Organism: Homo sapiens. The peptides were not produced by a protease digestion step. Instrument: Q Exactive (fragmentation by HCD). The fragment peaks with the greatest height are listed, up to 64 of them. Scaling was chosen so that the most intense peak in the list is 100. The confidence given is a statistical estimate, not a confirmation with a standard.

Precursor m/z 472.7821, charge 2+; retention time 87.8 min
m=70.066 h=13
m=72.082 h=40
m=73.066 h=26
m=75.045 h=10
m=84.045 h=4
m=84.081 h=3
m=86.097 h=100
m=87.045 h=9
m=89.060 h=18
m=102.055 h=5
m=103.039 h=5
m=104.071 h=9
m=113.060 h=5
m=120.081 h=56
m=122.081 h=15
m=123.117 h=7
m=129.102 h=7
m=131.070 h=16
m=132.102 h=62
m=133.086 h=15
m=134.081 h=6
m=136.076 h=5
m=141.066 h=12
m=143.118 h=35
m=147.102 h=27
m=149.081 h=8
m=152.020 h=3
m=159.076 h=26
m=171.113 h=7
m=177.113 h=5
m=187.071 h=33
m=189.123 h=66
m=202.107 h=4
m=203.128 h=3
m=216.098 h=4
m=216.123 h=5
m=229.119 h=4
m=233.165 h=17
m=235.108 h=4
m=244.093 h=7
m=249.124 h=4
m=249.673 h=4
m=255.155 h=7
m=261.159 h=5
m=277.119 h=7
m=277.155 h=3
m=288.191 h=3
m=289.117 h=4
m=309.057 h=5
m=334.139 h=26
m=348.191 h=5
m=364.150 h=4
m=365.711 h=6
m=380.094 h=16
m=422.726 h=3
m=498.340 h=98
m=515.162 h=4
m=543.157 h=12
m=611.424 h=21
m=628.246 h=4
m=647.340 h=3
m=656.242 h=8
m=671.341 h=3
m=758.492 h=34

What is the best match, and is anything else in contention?
GEFLPRLL (confidence 90%)

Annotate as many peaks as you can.
70.066 [immonium P] | 84.045 [immonium E-H2O] | 86.097 [immonium L/I] | 102.055 [immonium E] | 120.081 [immonium F] | 132.102 [y_1] | 159.076 [a_2] | 187.071 [b_2] | 233.165 [int(FL-CO)] | 249.124 [int(EF-CO)] | 249.673 [y_4(2+)] | 261.159 [int(FL)] | 277.119 [int(EF)] | 334.139 [b_3] | 498.340 [y_4] | 611.424 [y_5] | 758.492 [y_6]

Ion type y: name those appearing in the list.
y1, y4, y5 and y6.